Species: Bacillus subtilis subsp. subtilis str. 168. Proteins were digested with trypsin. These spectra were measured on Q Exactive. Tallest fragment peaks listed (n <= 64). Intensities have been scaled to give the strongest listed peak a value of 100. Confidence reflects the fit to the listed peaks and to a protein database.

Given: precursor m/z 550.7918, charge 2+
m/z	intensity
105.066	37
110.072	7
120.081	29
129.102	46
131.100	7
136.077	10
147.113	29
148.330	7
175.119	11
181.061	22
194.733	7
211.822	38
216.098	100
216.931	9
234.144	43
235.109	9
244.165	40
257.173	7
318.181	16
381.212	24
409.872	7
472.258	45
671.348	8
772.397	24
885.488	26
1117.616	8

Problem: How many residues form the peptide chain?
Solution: 10 amino acid residues.

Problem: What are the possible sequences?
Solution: SQLTAQPMPK, probability 0.99

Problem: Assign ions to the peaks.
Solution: 147.113 is y1+, 244.165 is y2+, 472.258 is y4+, 671.348 is y6+, 772.397 is y7+, 885.488 is y8+, 216.098 is b2+, 129.102 is y1-H2O+

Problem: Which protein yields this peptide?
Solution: Dynamin-like protein A (dynA, P54159), residues 554 to 563.